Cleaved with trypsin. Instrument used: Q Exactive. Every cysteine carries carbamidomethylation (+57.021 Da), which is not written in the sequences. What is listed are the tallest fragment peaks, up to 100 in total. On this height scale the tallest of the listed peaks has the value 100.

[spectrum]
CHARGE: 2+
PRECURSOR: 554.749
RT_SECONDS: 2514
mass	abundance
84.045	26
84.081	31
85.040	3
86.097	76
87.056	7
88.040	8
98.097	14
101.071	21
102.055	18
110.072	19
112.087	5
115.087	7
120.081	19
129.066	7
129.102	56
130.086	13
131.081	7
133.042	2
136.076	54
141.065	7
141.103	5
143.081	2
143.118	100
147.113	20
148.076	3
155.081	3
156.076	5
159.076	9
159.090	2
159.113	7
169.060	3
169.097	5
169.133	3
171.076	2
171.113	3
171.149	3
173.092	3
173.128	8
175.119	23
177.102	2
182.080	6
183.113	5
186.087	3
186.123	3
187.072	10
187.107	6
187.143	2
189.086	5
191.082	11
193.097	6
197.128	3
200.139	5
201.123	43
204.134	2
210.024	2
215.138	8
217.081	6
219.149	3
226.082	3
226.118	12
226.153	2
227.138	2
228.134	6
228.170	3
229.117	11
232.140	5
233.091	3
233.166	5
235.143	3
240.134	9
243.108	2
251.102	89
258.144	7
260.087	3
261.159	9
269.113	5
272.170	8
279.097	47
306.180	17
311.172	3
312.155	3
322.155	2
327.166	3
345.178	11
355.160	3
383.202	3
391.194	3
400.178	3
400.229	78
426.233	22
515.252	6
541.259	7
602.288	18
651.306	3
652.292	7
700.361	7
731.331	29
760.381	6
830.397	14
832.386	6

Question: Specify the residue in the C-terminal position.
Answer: That is arginine (R).

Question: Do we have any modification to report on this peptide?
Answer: No.

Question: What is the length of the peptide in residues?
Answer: Length: 10 residues.

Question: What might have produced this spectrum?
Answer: DYVESDPAGR
Match confidence: firm

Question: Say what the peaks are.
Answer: 175.119 -> y1; 232.140 -> y2; 400.229 -> y4; 515.252 -> y5; 602.288 -> y6; 731.331 -> y7; 830.397 -> y8; 279.097 -> b2; 383.202 -> y4-NH3; 88.040 -> a1; 251.102 -> a2; 226.118 -> internal-PAG; 84.045 -> Imm-E-H2O; 102.055 -> Imm-E; 112.087 -> Imm-R-NH3; 136.076 -> Imm-Y